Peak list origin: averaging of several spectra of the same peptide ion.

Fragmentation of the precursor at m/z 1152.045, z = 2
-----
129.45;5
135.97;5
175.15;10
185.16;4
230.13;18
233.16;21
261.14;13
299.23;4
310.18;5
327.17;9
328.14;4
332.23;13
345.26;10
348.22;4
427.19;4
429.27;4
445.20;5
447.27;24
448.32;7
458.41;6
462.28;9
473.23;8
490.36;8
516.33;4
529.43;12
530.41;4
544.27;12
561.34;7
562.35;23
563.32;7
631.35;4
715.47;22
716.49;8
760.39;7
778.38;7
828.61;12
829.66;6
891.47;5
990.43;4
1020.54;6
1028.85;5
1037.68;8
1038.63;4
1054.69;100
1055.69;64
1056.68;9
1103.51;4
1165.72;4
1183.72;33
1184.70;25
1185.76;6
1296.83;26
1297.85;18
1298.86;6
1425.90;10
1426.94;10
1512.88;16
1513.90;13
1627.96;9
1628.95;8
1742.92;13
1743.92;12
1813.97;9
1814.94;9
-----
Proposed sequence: DNPYADDSELEPEIWALGLR
Confidence in the match: 99%
Share of listed intensity explained: 74% | Residues the ladder does not order: D1-N2, P12-E13, G18-L19
Peak labels: y1 175.15, b2 230.13, a3 299.23, b3-NH3 310.18, b3 327.17, y3 345.26, y4 458.41, a4 462.28, b4-NH3 473.23, b4 490.36, y5 529.43, y5 M+1 530.41, b5-NH3 544.27, b5 561.34, y6 715.47, y6 M+1 716.49, y7 828.61, y7 M+1 829.66, b9-NH3 990.43, y9-NH3 or y18²⁺ 1037.68, y9 1054.69, y9 M+1 1055.69, b10-NH3 1103.51, y10-H2O 1165.72, y10 1183.72, y10 M+1 1184.70, y11 1296.83, y11 M+1 1297.85, y12 1425.90, y12 M+1 1426.94, y13 1512.88, y13 M+1 1513.90, y14 1627.96, y14 M+1 1628.95, y15 1742.92, y15 M+1 1743.92, y16 1813.97, y16 M+1 1814.94

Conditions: The sample was sourced from Zea mays. The experiment used HCD for fragmentation. Low-resolution MS/MS; allow 0.5 m/z on fragment masses.